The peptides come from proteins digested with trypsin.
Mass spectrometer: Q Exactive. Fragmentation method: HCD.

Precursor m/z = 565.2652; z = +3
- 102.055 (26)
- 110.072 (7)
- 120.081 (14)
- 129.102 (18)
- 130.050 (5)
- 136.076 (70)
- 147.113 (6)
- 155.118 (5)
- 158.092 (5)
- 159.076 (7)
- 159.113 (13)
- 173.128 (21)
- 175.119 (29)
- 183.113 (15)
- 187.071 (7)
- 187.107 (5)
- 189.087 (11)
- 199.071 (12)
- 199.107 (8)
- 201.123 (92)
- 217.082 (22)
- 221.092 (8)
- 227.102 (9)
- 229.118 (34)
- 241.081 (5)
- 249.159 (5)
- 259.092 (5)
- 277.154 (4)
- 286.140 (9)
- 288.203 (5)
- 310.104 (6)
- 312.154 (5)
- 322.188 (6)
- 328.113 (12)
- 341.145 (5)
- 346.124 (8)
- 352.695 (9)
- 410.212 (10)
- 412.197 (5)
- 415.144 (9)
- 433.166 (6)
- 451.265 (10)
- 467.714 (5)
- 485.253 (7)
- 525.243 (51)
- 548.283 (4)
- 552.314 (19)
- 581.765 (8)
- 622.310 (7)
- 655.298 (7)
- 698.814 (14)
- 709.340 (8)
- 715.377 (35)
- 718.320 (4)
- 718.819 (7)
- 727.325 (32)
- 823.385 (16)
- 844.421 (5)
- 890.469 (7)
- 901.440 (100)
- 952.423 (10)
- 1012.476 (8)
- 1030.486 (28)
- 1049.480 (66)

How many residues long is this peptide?
Residue count: 14.

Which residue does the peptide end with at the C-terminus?
R (arginine).

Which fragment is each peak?
175.119 y1 +R | 322.188 y2 +F | 485.253 y3 +Y | 622.310 y4 +H | 709.340 y5 +S | 823.385 y6 +N | 412.197 y6^2+ | 952.423 y7 +E | 1049.480 y8 +P | 525.243 y8^2+ | 201.123 b2 +LS | 158.092 y1-NH3 | 467.714 y7-H2O^2+ | 183.113 b2-H2O | 312.154 b3-H2O | 173.128 a2 | 159.113 internal SV-CO | 187.107 internal SV | 189.087 internal SE-CO | 199.071 internal SE-H2O | 199.107 internal PE-CO | 217.082 internal SE | 227.102 internal PE | 241.081 internal EE-H2O | 259.092 internal EE | 328.113 internal SEE-H2O | 341.145 internal PEN | 346.124 internal SEE | 102.055 Imm-E | 110.072 Imm-H | 120.081 Imm-F | 136.076 Imm-Y

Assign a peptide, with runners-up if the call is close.
LSEESVPENSHYFR (almost certain)

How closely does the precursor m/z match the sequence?
Calculation gives m/z 565.2654, hence an error of -0.3 ppm.

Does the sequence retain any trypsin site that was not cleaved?
Zero.

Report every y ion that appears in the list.
y1, y2, y3, y4, y5, y6, y7 and y8.